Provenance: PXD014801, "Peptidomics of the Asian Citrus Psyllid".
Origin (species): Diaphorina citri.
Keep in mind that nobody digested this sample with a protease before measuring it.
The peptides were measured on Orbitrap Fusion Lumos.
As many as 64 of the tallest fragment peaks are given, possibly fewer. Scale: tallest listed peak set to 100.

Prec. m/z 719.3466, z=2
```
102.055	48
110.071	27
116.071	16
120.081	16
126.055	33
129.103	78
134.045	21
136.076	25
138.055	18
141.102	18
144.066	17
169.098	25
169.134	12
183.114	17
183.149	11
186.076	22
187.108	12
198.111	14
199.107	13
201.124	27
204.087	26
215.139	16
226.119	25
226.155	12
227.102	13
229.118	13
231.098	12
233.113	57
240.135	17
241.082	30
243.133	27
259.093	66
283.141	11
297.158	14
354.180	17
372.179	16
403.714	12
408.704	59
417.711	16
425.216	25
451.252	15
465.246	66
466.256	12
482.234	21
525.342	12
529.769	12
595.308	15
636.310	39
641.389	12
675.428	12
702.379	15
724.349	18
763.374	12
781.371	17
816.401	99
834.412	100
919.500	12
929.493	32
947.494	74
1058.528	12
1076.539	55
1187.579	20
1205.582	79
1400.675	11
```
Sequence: APGAGAGPGPTIEEVD (98%)
Modified residues: none; Precursor error: +0.2 ppm; Share of listed intensity explained: 60%; Bonds covered: 12 of 15; From protein: Heat shock 70 kDa protein cognate 4 (LOC103522980, A0A1S3DSA6); Protein positions: 314-329; Measured neutral mass: 1436.679 Da
Peak assignments:
134.045 y1+
233.113 y2+
169.098 b2+
226.119 b3+
297.158 b4+
354.180 b5+
425.216 b6+
482.234 b7+
636.310 b9+
834.412 b11+
947.494 b12+
1076.539 b13+
1205.582 b14+
816.401 b11-H2O+
929.493 b12-H2O+
1058.528 b13-H2O+
1187.579 b14-H2O+
141.102 a2+
919.500 a12+
199.107 int. PT
201.124 int. EV-CO
215.139 int. TI
229.118 int. EV
231.098 int. EE-CO
241.082 int. EE-H2O
243.133 int. IE
259.093 int. EE
283.141 int. PGAG
372.179 int. IEE
595.308 int. PGPTIE
102.055 imm. E